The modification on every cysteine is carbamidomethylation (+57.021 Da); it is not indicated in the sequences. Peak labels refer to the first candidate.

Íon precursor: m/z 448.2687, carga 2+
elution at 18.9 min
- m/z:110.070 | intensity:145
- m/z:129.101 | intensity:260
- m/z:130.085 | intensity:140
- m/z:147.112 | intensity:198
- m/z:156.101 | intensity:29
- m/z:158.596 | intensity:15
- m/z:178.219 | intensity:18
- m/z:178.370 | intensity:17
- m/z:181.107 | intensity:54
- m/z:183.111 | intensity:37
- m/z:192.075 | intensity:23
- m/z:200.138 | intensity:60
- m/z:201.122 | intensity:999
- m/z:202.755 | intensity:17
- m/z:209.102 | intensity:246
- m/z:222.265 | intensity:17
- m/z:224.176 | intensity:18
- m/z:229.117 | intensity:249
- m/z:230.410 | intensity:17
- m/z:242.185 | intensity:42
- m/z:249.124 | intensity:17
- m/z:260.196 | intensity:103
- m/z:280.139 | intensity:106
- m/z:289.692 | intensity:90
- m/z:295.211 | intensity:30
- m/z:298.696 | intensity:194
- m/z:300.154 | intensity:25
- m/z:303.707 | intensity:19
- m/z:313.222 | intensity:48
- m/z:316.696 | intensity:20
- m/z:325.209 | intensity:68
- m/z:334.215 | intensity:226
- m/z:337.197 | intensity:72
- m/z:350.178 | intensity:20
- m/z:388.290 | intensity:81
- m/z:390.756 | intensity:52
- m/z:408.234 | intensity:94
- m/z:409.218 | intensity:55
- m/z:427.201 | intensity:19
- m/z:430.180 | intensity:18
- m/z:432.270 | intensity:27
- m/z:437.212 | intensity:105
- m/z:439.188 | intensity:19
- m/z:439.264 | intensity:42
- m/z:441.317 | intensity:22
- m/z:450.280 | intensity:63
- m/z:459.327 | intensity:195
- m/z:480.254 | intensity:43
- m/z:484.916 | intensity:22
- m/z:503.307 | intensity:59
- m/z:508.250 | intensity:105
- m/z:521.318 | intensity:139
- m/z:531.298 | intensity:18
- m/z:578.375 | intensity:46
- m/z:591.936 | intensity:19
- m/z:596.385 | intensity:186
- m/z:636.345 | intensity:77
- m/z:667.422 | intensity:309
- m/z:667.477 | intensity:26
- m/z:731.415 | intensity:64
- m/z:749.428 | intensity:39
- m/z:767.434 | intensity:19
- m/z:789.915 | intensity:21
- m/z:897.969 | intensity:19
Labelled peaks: 147.112 is y1 | 260.196 is y2 | 388.290 is y3 | 459.327 is y4 | 596.385 is y5 | 298.696 is y5(2+) | 667.422 is y6 | 334.215 is y6(2+) | 390.756 is y7(2+) | 229.117 is b2 | 300.154 is b3 | 437.212 is b4 | 508.250 is b5 | 636.345 is b6 | 749.428 is b7 | 129.101 is y1-H2O | 130.085 is y1-NH3 | 242.185 is y2-H2O | 441.317 is y4-H2O | 731.415 is b7-H2O | 201.122 is a2 | 409.218 is a4 | 480.254 is a5 | 439.264 is prec-H2O(2+) | 181.107 is internal-AH-CO | 200.138 is internal-AK | 209.102 is internal-AH | 280.139 is internal-AHA | 313.222 is internal-AKI | 337.197 is internal-HAK | 408.234 is internal-AHAK | 450.280 is internal-HAKI | 110.070 is imm(H)
Putative IDs: {"DIAHAKIK": "very strong, 99%"}
Chemical formula: C40H70N12O11 | Calculated monoisotopic mass: 894.5287 Da | Explained intensity: 83% | Bond coverage: 7 of 7 | Species: Flavobacterium johnsoniae | Order taken from the database: none

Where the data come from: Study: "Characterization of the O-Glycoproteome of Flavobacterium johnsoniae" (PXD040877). Organism of origin: Flavobacterium johnsoniae UW101. Sample details: strain: UW101; material: soluble fraction; extract: SDS-PAGE gel bands, trypsin digest. Peptides were produced with trypsin as the protease. Spectra from Orbitrap Fusion Lumos.